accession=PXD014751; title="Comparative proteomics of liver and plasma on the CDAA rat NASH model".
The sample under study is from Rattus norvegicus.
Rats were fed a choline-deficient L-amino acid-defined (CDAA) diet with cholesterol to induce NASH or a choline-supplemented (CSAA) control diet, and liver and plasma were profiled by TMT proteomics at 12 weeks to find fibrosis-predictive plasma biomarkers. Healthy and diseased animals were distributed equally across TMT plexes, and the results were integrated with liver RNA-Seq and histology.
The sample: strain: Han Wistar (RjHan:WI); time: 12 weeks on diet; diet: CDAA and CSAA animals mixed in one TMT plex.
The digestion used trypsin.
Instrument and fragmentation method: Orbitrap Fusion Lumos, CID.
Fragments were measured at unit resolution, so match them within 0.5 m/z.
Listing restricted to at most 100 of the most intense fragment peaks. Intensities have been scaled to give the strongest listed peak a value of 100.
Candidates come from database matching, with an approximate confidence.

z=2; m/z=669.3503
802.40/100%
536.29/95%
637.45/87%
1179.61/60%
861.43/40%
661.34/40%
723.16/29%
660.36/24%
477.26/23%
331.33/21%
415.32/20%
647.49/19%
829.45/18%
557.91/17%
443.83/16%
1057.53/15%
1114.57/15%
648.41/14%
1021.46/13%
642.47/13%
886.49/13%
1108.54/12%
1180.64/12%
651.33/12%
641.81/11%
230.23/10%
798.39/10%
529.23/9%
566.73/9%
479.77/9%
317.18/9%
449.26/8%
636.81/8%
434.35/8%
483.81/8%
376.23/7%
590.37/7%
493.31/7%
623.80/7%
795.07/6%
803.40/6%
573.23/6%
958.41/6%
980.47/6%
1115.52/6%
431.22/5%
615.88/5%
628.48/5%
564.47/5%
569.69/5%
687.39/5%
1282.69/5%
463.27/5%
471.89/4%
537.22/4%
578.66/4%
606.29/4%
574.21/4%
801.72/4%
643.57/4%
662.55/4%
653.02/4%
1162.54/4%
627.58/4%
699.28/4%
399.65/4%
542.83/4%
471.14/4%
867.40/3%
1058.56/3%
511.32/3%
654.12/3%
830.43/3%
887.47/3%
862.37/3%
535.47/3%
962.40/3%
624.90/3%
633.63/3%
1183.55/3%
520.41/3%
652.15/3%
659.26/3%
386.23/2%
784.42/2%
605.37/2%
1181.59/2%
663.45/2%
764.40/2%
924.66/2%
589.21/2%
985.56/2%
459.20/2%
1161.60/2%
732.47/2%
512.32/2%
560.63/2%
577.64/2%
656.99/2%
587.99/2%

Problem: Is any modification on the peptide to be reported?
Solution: Yep: a TMT 6/10/11-plex tag on the N-terminus, carbamidomethylation on C2, carbamidomethylation on C6 and a TMT 6/10/11-plex tag on K7.

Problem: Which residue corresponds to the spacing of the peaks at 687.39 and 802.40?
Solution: Gap of 115.01 observed, consistent with residue mass 115.03 for aspartate (D).

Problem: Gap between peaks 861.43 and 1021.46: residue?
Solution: The gap amounts to 160.03; the matching residue is cysteine (C) with carbamidomethylation at residue mass 160.03.

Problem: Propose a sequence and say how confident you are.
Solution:
* [TMT6plex]-SC[Carbamidomethyl]PLDC[Carbamidomethyl]K[TMT6plex] (0.99)

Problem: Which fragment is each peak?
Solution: b5 = 802.40 | y2 = 536.29 | y5 = 861.43 | p-H2O 2+ = 660.36 | b2 = 477.26 | y6 = 1021.46 | y3 = 651.33 | b1 = 317.18 | a2 = 449.26 | y1 = 376.23 | b5 iso1 = 803.40 | y5 2+ = 431.22 | b4 = 687.39 | y2 iso1 = 537.22 | y5 iso1 = 862.37 | b6 = 962.40 | y3 iso1 = 652.15 | b5-H2O = 784.42 | y4 = 764.40 | b2-H2O = 459.20